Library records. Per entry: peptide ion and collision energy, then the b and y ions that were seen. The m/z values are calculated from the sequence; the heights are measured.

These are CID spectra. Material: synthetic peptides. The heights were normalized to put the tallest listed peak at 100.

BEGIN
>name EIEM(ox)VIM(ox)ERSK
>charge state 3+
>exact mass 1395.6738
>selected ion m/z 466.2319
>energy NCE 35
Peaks
[147.113, 1] [y1]
[195.627, 1] [y3^2]
[234.145, 1] [y2]
[243.134, 3] [b2]
[260.148, 7] [y4^2]
[333.666, 44] [y5^2]
[372.177, 1] [b3]
[390.208, 62] [y6^2]
[390.246, 62] [y3]
[439.742, 91] [y7^2]
[513.260, 72] [y8^2]
[577.781, 100] [y9^2]
[582.275, 1] [b9^2]
[618.280, 1] [b5]
[625.791, 2] [b10^2]
[731.364, 1] [b6]
[878.400, 1] [b7]
[878.476, 1] [y7]
[1007.442, 1] [b8]
END

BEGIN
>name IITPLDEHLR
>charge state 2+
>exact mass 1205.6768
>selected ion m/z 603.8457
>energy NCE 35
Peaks
[175.119, 1] [y1]
[227.175, 9] [b2]
[288.203, 2] [y2]
[328.223, 13] [b3]
[335.169, 1] [y5^2]
[391.711, 2] [y6^2]
[425.262, 3] [y3]
[425.276, 3] [b4]
[440.238, 33] [y7^2]
[490.762, 100] [y8^2]
[538.360, 3] [b5]
[547.304, 6] [y9^2]
[554.305, 4] [y4]
[653.387, 1] [b6]
[669.331, 5] [y5]
[782.416, 3] [y6]
[782.429, 3] [b7]
[879.468, 54] [y7]
[919.488, 1] [b8]
[980.516, 28] [y8]
[1032.572, 1] [b9]
[1093.600, 1] [y9]
END

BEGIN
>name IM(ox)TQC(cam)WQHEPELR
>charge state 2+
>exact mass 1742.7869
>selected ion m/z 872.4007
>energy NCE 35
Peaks
[261.127, 2] [b2]
[288.203, 23] [y2]
[362.174, 2] [b3]
[390.704, 1] [y6^2]
[417.246, 1] [y3]
[454.733, 1] [y7^2]
[490.233, 2] [b4]
[514.298, 100] [y4]
[551.234, 1] [b8^2]
[627.788, 6] [y9^2]
[643.341, 36] [y5]
[650.264, 4] [b5]
[664.282, 1] [b10^2]
[691.817, 9] [y10^2]
[728.803, 1] [b11^2]
[742.341, 44] [y11^2]
[780.400, 37] [y6]
[785.345, 1] [b12^2]
[815.859, 7] [y12^2]
[836.343, 2] [b6]
[908.458, 14] [y7]
[964.402, 5] [b7]
[1094.538, 16] [y8]
[1101.460, 15] [b8]
[1230.503, 66] [b9]
[1254.568, 15] [y9]
[1327.556, 1] [b10]
[1382.627, 4] [y10]
[1456.598, 14] [b11]
[1483.675, 8] [y11]
[1569.682, 7] [b12]
END

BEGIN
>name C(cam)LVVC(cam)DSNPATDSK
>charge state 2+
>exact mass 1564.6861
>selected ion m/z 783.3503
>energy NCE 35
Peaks
[234.145, 3] [y2]
[274.122, 17] [b2]
[349.172, 5] [y3]
[373.190, 71] [b3]
[410.196, 1] [y8^2]
[450.219, 8] [y4]
[472.259, 19] [b4]
[521.257, 2] [y5]
[547.725, 3] [y10^2]
[597.259, 2] [y11^2]
[618.309, 49] [y6]
[632.289, 11] [b5]
[646.793, 6] [y12^2]
[703.335, 1] [y13^2]
[732.352, 12] [y7]
[747.316, 10] [b6]
[819.384, 17] [y8]
[834.348, 6] [b7]
[934.411, 32] [y9]
[948.391, 20] [b8]
[1045.444, 1] [b9]
[1094.442, 95] [y10]
[1116.481, 7] [b10]
[1193.510, 100] [y11]
[1217.529, 6] [b11]
[1292.579, 36] [y12]
[1332.556, 8] [b12]
[1405.663, 1] [y13]
[1419.588, 3] [b13]
END

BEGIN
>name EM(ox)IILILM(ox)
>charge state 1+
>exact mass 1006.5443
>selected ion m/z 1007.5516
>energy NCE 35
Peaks
[279.137, 1] [y2]
[390.169, 5] [b3]
[392.221, 3] [y3]
[503.253, 14] [b4]
[505.305, 14] [y4]
[616.337, 43] [b5]
[618.390, 6] [y5]
[729.422, 100] [b6]
[731.474, 3] [y6]
[842.506, 65] [b7]
[878.509, 1] [y7]
END

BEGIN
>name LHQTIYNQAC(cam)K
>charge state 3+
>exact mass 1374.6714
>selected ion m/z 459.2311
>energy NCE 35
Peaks
[147.113, 16] [y1]
[240.632, 8] [b4^2]
[251.150, 10] [b2]
[253.623, 7] [y4^2]
[297.174, 58] [b5^2]
[307.143, 16] [y2]
[310.645, 37] [y5^2]
[378.181, 100] [y3]
[378.706, 100] [b6^2]
[379.209, 37] [b3]
[392.176, 82] [y6^2]
[435.727, 42] [b7^2]
[448.718, 6] [y7^2]
[480.257, 33] [b4]
[499.756, 61] [b8^2]
[506.239, 43] [y4]
[535.275, 13] [b9^2]
[563.271, 1] [y9^2]
[593.341, 84] [b5]
[615.290, 49] [b10^2]
[620.282, 82] [y5]
[631.801, 10] [y10^2]
[756.404, 23] [b6]
[783.345, 78] [y6]
[870.447, 3] [b7]
[896.429, 1] [y7]
END

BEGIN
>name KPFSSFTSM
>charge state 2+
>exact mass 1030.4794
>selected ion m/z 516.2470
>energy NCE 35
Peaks
[150.058, 12] [y1]
[226.155, 8] [b2]
[237.090, 58] [y2]
[338.138, 14] [y3]
[373.223, 10] [b3]
[398.205, 2] [b7^2]
[441.721, 11] [b8^2]
[460.255, 12] [b4]
[485.206, 29] [y4]
[547.287, 6] [b5]
[572.238, 4] [y5]
[659.271, 6] [y6]
[694.356, 33] [b6]
[795.404, 100] [b7]
[806.339, 10] [y7]
[882.436, 81] [b8]
[903.392, 1] [y8]
END

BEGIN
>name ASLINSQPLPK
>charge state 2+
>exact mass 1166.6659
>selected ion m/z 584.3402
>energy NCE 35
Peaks
[244.166, 35] [y2]
[272.160, 14] [b3]
[291.684, 1] [y5^2]
[357.250, 21] [y3]
[385.245, 21] [b4]
[392.222, 1] [y7^2]
[448.764, 5] [y8^2]
[454.302, 64] [y4]
[499.287, 8] [b5]
[505.306, 30] [y9^2]
[548.822, 3] [y10^2]
[586.320, 1] [b6]
[669.393, 32] [y6]
[714.378, 41] [b7]
[783.436, 100] [y7]
[811.431, 2] [b8]
[896.520, 31] [y8]
[924.515, 38] [b9]
[1009.604, 3] [y9]
[1021.568, 2] [b10]
[1096.636, 1] [y10]
END

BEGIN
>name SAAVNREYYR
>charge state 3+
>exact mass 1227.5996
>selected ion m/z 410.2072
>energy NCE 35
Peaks
[159.076, 12] [b2]
[175.119, 1] [y1]
[230.114, 4] [b3]
[251.126, 1] [y3^2]
[300.167, 1] [b6^2]
[315.648, 1] [y4^2]
[329.182, 2] [b4]
[338.182, 1] [y2]
[364.688, 1] [b7^2]
[393.698, 1] [y5^2]
[443.225, 1] [b5]
[446.220, 1] [b8^2]
[450.720, 9] [y6^2]
[500.254, 17] [y7^2]
[501.246, 10] [y3]
[535.773, 100] [y8^2]
[571.291, 6] [y9^2]
[599.326, 1] [b6]
[630.288, 1] [y4]
[728.369, 1] [b7]
[891.432, 1] [b8]
END

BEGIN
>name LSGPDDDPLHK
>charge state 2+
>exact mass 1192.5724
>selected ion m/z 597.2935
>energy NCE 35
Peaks
[201.123, 1] [b2]
[258.145, 1] [b3]
[284.172, 4] [y2]
[305.171, 1] [y5^2]
[355.198, 1] [b4]
[397.256, 1] [y3]
[420.198, 1] [y7^2]
[468.725, 21] [y8^2]
[470.225, 5] [b5]
[494.309, 44] [y4]
[497.235, 100] [y9^2]
[524.241, 1] [b10^2]
[540.751, 39] [y10^2]
[585.251, 3] [b6]
[609.336, 9] [y5]
[700.278, 20] [b7]
[724.362, 11] [y6]
[797.331, 1] [b8]
[839.389, 5] [y7]
[910.415, 4] [b9]
[936.442, 8] [y8]
[993.464, 11] [y9]
[1047.474, 9] [b10]
[1080.496, 3] [y10]
END

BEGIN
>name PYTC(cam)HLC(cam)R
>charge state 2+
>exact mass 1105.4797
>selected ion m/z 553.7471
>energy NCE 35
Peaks
[175.119, 4] [y1]
[261.123, 18] [b2]
[293.150, 4] [y4^2]
[330.134, 1] [b5^2]
[335.150, 19] [y2]
[362.171, 11] [b3]
[373.165, 4] [y5^2]
[423.689, 27] [y6^2]
[448.234, 18] [y3]
[505.221, 44] [y7^2]
[522.202, 16] [b4]
[585.293, 30] [y4]
[659.261, 11] [b5]
[745.323, 32] [y5]
[772.345, 15] [b6]
[846.371, 100] [y6]
[932.375, 10] [b7]
[1009.434, 11] [y7]
END

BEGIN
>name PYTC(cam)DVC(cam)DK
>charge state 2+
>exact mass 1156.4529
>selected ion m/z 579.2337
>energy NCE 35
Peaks
[261.123, 19] [y4^2]
[261.123, 19] [b2]
[262.140, 4] [y2]
[362.171, 7] [b3]
[398.652, 1] [y6^2]
[422.170, 9] [y3]
[449.176, 2] [y7^2]
[521.239, 26] [y4]
[522.202, 7] [b4]
[530.707, 3] [y8^2]
[636.266, 9] [y5]
[637.229, 18] [b5]
[736.297, 3] [b6]
[796.296, 22] [y6]
[896.328, 3] [b7]
[897.344, 100] [y7]
[1011.355, 8] [b8]
[1060.407, 16] [y8]
END

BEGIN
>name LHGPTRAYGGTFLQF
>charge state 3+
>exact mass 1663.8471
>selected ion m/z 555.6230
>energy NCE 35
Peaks
[166.086, 5] [y1]
[203.116, 1] [b4^2]
[251.150, 1] [b2]
[294.145, 3] [y2]
[308.172, 1] [b3]
[367.209, 1] [b7^2]
[405.224, 1] [b4]
[407.229, 1] [y3]
[448.741, 1] [b8^2]
[477.251, 1] [b9^2]
[505.762, 1] [b10^2]
[506.272, 1] [b5]
[580.298, 1] [y10^2]
[629.820, 16] [b12^2]
[655.345, 1] [y5]
[662.373, 1] [b6]
[679.349, 1] [y12^2]
[686.362, 33] [b13^2]
[707.859, 1] [y13^2]
[712.366, 1] [y6]
[733.410, 1] [b7]
[750.391, 100] [b14^2]
[769.388, 1] [y7]
[776.389, 1] [y14^2]
[896.474, 1] [b8]
[932.451, 1] [y8]
[953.495, 1] [b9]
[1010.517, 1] [b10]
[1111.564, 1] [b11]
[1258.633, 1] [b12]
[1371.717, 1] [b13]
END